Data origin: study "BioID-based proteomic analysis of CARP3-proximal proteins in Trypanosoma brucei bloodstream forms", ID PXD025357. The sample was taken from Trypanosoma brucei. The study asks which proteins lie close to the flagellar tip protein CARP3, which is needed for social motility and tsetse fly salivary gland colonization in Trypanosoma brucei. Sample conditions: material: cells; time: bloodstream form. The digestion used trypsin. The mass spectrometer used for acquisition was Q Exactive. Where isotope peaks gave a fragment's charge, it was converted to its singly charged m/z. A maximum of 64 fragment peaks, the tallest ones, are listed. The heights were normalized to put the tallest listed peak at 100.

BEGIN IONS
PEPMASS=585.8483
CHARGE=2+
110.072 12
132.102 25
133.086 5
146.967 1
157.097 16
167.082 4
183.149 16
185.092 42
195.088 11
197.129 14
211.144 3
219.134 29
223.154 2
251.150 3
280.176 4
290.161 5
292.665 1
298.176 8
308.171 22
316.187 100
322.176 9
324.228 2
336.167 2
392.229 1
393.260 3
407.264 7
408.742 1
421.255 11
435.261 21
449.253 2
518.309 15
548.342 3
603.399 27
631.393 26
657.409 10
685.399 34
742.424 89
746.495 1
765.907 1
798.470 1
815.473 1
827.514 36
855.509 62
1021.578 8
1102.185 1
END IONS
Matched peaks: 132.10 (y1 +L), 219.13 (y2 +S), 316.19 (y3 +P), 322.18 (b3 +[Gln->pyro-Glu]-QIP), 435.26 (b4 +I), 548.34 (b5 +L), 685.40 (b6 +H), 742.42 (b7 +G), 855.51 (b8 +L), 298.18 (y3-H2O), 1021.58 (b10-H2O), 197.13 (a2), 407.26 (a4), 657.41 (a6), 827.51 (a8), 157.10 (internal PS-CO), 167.08 (internal PS-H2O), 183.15 (internal IP-CO), 185.09 (internal PS), 195.09 (internal HG), 211.14 (internal IP), 223.15 (internal LH-CO), 251.15 (internal LH), 308.17 (internal LHG), 324.23 (internal IPI), 421.26 (internal ILHG), 518.31 (internal PILHG), 631.39 (internal PILHGL), 110.07 (imm H)
Likeliest peptide: [Gln->pyro-Glu]-QIPILHGLPSL
Confidence: confident
PTMs: cyclisation to pyroglutamate on the N-terminus | Monoisotopic mass: 1169.6808 Da | Precursor error: +1.0 ppm | Explained intensity: 92% | Backbone bonds with an ion: 8 of 10 | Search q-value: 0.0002 | From protein: L-threonine 3-dehydrogenase, mitochondrial (Tb06.5F5.290, Q583Q5) | Position in protein: 322-332 | Protein's organism: Trypanosoma brucei